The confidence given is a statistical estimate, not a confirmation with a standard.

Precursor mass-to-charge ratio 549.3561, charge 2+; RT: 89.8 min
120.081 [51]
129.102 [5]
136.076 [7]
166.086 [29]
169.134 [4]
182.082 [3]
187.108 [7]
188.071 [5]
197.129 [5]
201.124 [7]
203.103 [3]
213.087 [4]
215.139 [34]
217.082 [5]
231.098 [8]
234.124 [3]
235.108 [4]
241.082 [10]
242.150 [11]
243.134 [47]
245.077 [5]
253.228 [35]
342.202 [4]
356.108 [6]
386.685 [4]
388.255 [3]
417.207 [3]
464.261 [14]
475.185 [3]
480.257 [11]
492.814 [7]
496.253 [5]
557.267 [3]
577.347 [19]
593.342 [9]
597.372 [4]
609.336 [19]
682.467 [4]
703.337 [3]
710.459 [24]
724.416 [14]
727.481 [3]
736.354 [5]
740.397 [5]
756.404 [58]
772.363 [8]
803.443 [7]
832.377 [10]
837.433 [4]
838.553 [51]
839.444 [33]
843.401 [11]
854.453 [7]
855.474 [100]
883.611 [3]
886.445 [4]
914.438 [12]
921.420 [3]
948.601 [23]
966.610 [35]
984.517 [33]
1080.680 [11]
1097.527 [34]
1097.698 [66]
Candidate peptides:
1. DVIRLIKQI (99%)
Bond coverage: 5 of 8
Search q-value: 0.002
Source protein: Serine/threonine-protein kinase 17B (STK17B, O94768)
Species: Homo sapiens
Fragment matches: {"187.108": "a2", "242.150": "y2-H2O", "243.134": "y2-NH3", "388.255": "y3", "597.372": "b5", "682.467": "a6", "710.459": "b6", "838.553": "b7", "883.611": "y7", "948.601": "b8-H2O", "966.610": "b8"}

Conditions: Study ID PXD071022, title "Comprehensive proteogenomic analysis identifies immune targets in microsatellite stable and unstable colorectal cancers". The sample derives from Homo sapiens. Sample conditions: material: primary tumor tissue (large intestine); clinical group: colorectal adenocarcinoma; extract: HLA class I peptides (W6/32 immunoprecipitation). The peptides were analyzed without enzymatic digestion. Instrument: Orbitrap Ascend.